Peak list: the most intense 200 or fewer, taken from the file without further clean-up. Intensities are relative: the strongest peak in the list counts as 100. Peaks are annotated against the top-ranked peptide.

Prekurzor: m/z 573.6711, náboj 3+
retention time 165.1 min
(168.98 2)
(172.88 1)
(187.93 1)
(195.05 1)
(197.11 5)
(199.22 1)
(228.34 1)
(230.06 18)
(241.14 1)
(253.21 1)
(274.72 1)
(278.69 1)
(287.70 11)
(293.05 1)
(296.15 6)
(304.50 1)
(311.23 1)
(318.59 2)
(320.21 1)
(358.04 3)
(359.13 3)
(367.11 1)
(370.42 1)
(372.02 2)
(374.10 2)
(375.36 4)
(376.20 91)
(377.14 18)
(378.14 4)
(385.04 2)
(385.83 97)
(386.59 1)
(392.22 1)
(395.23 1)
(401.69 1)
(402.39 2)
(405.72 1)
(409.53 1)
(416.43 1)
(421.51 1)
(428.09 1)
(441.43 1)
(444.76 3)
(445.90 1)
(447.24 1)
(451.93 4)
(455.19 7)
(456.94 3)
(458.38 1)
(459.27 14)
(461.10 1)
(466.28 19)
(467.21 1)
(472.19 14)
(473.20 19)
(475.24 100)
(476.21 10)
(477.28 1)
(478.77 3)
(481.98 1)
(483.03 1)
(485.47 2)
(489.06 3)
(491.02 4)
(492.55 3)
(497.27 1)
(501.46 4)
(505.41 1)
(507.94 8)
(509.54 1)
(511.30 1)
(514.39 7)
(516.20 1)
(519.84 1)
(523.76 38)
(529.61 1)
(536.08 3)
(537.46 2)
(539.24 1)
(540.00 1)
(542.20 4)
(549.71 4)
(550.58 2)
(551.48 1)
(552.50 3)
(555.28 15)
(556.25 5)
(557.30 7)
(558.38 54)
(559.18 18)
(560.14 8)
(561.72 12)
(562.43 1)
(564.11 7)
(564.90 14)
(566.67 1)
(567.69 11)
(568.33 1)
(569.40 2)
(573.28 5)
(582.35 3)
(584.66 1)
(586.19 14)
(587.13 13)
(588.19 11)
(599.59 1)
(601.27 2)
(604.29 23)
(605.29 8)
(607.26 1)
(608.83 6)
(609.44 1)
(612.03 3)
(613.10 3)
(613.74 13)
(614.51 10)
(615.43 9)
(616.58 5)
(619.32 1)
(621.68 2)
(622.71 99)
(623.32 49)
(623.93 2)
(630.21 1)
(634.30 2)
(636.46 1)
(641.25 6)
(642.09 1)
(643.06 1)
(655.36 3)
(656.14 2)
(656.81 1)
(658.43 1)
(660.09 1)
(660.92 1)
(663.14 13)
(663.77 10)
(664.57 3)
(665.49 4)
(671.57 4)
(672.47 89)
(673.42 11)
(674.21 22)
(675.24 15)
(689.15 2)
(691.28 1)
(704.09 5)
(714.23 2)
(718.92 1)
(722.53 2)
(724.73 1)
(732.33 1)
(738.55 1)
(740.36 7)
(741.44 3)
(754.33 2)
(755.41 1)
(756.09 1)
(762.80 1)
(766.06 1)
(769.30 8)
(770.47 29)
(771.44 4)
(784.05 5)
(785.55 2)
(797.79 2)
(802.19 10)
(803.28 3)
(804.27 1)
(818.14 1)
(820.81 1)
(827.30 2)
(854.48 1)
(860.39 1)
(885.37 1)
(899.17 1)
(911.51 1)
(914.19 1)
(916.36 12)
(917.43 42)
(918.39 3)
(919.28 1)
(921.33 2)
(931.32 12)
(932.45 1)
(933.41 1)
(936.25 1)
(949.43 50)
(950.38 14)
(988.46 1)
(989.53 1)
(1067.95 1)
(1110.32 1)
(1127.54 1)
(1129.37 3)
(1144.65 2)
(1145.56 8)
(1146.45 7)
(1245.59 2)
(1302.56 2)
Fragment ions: {"376.20": "y1 +K(tmt)", "475.24": "y2 +V", "287.70": "y3^2 +V", "673.42": "y4 +V", "770.47": "y5 +P", "385.83": "y5^2", "917.43": "y6 +F", "459.27": "y6^2", "558.38": "y8^2 +PT", "665.49": "y10^2 +TL", "604.29": "b5", "802.19": "b7 +PT", "949.43": "b8 +F", "523.76": "b9^2 +P", "1145.56": "b10 +V", "622.71": "b11^2 +V", "672.47": "b12^2 +V", "557.30": "y3-17", "655.36": "y4-18", "473.20": "b4-18", "586.19": "b5-18", "466.28": "b8-18^2", "613.74": "b11-18^2", "567.69": "p-18^3", "377.14": "y1 iso1", "476.21": "y2 iso1", "605.29": "b5 iso1", "771.44": "y5 iso1", "803.28": "b7 iso1", "918.39": "y6 iso1", "950.38": "b8 iso1"}
Potential peptides:
#1 EM(ox)LTLPTFPVVVK(tmt) (confidence 0.99)
Backbone bonds with an ion: 8 of 12
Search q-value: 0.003
Organism: Homo sapiens
Order taken from the database: E1-L3, T4-L5, P6-T7

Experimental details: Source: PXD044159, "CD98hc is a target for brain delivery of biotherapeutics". The sample under study is from Homo sapiens. Protease: trypsin. The spectra come from Orbitrap Fusion, and fragmentation was by CID. Fragment tolerance: 0.5 m/z.